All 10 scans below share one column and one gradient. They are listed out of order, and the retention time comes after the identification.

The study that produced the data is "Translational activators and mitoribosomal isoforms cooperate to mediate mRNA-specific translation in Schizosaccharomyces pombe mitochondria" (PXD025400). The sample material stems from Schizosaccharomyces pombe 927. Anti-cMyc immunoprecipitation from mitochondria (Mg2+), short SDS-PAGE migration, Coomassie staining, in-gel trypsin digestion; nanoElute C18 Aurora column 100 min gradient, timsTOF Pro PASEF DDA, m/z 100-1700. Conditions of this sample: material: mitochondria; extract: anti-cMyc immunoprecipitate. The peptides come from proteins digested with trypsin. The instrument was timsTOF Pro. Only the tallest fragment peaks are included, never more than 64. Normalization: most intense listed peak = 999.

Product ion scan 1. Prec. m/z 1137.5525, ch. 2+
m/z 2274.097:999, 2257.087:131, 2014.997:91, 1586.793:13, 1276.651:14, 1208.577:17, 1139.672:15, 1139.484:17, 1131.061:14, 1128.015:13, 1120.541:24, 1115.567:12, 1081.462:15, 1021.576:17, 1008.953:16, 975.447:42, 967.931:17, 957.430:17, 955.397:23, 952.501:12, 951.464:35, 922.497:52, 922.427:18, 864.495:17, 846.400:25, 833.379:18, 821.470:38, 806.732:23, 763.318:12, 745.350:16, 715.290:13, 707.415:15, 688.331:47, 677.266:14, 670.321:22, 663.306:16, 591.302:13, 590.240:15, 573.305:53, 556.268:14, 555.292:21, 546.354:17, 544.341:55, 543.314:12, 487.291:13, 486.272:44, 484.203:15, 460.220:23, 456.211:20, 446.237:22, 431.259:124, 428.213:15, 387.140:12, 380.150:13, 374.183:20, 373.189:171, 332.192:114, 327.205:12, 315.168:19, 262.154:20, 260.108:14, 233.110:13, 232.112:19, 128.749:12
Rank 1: C[Carbamidomethyl]VILSDGTEYDVTNYLVANK, 0.99
Peak labels: 332.192 y3, 431.259 y4, 544.341 y5, 707.415 y6, 922.497 y8, 1021.576 y9, 1586.793 y14, 951.464 y17(2+), 2014.997 y18, 260.108 b2, 373.189 b3, 486.272 b4, 573.305 b5, 688.331 b6, 745.350 b7, 846.400 b8, 975.447 b9, 315.168 y3-17, 555.292 b5-18, 670.321 b6-18, 957.430 b9-18, 232.112 a2, 2274.097 prec
Elution time: 86.2 minutes

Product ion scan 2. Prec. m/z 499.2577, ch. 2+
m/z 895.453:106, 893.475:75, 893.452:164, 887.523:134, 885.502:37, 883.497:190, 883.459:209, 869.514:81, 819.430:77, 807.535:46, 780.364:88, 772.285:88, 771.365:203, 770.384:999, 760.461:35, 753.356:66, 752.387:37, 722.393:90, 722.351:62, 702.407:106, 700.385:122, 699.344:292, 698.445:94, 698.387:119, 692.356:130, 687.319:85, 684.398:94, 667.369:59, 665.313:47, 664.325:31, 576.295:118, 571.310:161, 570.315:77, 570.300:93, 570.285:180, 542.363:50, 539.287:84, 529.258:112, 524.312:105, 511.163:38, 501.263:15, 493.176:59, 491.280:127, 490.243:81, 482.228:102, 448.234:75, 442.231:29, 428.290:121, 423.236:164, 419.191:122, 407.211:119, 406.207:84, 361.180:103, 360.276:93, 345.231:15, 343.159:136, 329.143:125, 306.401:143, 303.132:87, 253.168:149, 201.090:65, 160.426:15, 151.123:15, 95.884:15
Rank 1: NLAEFFTR, 0.99
Peak labels: 423.236 y3, 570.300 y4, 699.344 y5, 770.384 y6, 883.459 y7, 442.231 y7(2+), 722.351 b6, 406.207 y3-17, 752.387 y6-18, 753.356 y6-17
Elution time: 71.2 minutes

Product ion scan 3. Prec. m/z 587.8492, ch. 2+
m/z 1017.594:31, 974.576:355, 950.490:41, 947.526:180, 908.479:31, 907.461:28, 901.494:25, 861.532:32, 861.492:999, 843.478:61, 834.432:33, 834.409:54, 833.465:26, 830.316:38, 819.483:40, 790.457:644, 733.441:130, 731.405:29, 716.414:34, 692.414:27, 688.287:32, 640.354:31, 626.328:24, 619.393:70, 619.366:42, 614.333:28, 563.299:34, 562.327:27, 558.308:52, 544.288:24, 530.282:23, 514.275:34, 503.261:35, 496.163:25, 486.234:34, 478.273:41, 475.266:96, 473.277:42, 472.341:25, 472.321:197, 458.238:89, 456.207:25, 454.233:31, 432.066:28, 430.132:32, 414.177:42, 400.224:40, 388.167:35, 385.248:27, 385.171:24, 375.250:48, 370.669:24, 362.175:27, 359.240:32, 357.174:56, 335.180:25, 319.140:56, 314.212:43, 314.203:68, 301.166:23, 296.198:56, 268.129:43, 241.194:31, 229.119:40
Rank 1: SILAGNFILAR, 0.99
Peak labels: 359.240 y3, 472.321 y4, 619.393 y5, 733.441 y6, 790.457 y7, 861.492 y8, 974.576 y9, 314.203 b3, 385.248 b4, 716.414 y6-17, 296.198 b3-18, 319.140 internal-GNF
Elution time: 80.5 minutes

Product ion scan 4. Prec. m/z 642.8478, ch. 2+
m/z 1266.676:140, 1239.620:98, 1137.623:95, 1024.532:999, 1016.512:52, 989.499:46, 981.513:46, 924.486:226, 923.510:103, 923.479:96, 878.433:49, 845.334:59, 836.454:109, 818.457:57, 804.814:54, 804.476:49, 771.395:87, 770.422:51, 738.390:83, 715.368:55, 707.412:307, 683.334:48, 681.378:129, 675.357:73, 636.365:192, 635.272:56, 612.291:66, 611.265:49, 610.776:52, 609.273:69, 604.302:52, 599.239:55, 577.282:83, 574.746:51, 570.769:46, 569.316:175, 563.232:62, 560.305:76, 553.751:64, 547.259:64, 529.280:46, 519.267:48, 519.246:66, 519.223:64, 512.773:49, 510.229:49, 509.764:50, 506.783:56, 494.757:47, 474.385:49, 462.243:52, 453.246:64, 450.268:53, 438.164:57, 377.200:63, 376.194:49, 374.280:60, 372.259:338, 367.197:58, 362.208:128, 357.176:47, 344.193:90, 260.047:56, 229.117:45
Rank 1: FLTSEAYTPKK, 0.99
Peak labels: 372.259 y3, 636.365 y5, 707.412 y6, 836.454 y7, 923.479 y8, 462.243 y8(2+), 1024.532 y9, 512.773 y9(2+), 1137.623 y10, 569.316 y10(2+), 362.208 b3, 453.246 y8-18(2+), 560.305 y10-18(2+), 344.193 b3-18
Elution time: 42.6 minutes

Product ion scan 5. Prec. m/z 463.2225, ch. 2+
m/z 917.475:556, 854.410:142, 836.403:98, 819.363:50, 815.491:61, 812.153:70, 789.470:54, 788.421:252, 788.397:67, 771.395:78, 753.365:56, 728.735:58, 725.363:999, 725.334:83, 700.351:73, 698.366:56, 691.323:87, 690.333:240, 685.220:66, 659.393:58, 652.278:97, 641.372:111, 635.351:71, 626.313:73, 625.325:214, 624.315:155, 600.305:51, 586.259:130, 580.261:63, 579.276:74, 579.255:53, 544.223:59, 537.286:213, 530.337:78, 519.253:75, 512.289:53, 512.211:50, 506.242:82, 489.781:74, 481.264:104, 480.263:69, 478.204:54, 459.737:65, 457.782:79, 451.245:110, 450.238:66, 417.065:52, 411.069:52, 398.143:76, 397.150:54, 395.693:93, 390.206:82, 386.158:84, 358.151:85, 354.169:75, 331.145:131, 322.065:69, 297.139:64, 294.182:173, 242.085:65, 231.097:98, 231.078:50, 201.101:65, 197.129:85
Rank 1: AETSGWFK, 0.99
Peak labels: 294.182 y2, 480.263 y3, 537.286 y4, 624.315 y5, 725.363 y6, 854.410 y7, 836.403 y7-18
Elution time: 50.2 minutes

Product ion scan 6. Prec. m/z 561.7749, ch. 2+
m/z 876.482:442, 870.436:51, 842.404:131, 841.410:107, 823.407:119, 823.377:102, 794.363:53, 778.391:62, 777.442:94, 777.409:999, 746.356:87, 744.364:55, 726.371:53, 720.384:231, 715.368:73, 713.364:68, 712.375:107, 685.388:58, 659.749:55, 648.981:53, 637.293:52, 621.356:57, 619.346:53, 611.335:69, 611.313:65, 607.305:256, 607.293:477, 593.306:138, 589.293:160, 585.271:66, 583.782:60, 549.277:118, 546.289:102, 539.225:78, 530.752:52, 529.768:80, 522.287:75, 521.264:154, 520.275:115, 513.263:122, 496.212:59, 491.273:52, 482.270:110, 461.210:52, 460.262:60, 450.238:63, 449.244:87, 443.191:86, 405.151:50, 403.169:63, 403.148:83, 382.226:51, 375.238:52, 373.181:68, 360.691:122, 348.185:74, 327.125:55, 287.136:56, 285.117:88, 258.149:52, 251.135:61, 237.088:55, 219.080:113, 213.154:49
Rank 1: DMVGISATGSGK, 0.99
Peak labels: 348.185 y4, 449.244 y5, 520.275 y6, 607.305 y7, 720.384 y8, 360.691 y8(2+), 777.409 y9, 876.482 y10, 403.169 b4, 589.293 y7-18, 585.271 b6-18, 219.080 a2
Elution time: 47.8 minutes

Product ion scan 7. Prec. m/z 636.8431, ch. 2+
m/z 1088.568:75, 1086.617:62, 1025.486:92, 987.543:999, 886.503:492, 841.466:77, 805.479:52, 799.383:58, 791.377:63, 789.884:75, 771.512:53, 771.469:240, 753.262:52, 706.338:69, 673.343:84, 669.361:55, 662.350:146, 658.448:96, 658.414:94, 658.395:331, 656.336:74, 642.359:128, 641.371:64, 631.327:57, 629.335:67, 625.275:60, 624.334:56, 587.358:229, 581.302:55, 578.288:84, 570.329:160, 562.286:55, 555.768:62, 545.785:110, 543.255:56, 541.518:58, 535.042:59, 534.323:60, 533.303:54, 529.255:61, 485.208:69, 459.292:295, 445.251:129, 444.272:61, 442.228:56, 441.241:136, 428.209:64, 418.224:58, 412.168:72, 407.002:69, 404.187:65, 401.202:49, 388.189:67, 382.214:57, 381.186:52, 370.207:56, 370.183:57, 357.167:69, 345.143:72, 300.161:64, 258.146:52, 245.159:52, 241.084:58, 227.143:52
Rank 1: DAVTDIAQQLAK, 0.99
Peak labels: 459.292 y4, 587.358 y5, 658.395 y6, 771.469 y7, 886.503 y8, 987.543 y9, 1086.617 y10, 570.329 y5-17, 641.371 y6-17, 258.146 a3, 370.207 internal-QQL, 401.202 internal-TDIA
Elution time: 78.3 minutes

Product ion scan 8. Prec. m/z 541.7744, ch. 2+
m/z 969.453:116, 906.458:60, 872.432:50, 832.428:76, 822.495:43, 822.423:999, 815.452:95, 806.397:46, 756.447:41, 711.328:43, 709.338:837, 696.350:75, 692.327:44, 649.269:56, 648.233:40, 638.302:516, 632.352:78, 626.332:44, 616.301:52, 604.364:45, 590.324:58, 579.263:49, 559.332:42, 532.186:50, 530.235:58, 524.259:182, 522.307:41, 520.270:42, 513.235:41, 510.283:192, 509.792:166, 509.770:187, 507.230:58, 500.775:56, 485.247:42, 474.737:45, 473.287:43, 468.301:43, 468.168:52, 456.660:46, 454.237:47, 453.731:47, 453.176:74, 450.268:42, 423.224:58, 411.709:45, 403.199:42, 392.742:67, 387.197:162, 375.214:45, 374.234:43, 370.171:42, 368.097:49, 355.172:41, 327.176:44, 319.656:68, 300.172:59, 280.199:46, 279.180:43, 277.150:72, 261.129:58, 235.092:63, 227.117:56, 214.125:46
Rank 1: LM[Oxidation]LANHPDR, 0.99
Peak labels: 387.197 y3, 524.259 y4, 638.302 y5, 319.656 y5(2+), 709.338 y6, 355.172 y6(2+), 822.423 y7, 969.453 y8, 261.129 b2, 696.350 b6, 370.171 y3-17, 507.230 y4-17, 403.199 y7-17(2+), 632.352 b6-64
Elution time: 30.9 minutes

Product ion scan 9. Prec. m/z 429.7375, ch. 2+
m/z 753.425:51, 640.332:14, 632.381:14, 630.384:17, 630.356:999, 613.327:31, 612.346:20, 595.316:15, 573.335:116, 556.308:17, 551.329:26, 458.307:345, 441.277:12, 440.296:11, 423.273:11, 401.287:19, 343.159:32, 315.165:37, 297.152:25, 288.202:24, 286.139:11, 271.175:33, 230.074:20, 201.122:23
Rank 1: DLGDGLIR, 0.99
Peak labels: 288.202 y2, 401.287 y3, 458.307 y4, 573.335 y5, 630.356 y6, 286.139 b3, 271.175 y2-17, 440.296 y4-18, 441.277 y4-17, 556.308 y5-17, 612.346 y6-18, 613.327 y6-17, 201.122 a2, 343.159 internal-LGDG
Elution time: 61.8 minutes

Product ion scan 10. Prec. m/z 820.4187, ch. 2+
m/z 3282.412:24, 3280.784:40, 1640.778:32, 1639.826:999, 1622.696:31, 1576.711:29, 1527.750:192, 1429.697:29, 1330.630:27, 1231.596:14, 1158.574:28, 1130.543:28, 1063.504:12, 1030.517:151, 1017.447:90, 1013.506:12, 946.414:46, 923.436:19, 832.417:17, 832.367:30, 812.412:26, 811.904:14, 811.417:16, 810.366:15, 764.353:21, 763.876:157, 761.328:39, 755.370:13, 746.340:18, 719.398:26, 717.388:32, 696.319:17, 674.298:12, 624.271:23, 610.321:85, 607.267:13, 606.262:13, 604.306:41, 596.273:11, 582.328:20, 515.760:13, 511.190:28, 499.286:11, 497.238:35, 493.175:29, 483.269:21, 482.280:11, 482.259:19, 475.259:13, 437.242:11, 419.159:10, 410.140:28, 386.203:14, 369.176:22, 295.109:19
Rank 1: IPVGDQPTDIEAQTR, 0.99
Peak labels: 475.259 y4, 604.306 y5, 717.388 y6, 832.417 y7, 1030.517 y9, 515.760 y9(2+), 1158.574 y10, 1330.630 y12, 1429.697 y13, 763.876 y14(2+), 482.259 b5, 610.321 b6, 923.436 b9, 755.370 y14-17(2+), 582.328 a6, 811.417 prec-18(2+), 811.904 prec-17(2+), 1639.826 prec, 369.176 internal-PVGD, 497.238 internal-PVGDQ, 812.412 prec-17(2+) isotope
Likely also present: M[Oxidation]FDTLANASDDEAPK, 2+, precursor 820.86. Ions: 295.109 b2, 410.140 b3, 511.190 b4, 624.271 b5, 674.298 y6, 761.328 y7, 832.367 y8, 946.414 y9, 1017.447 y10
Elution time: 55.6 minutes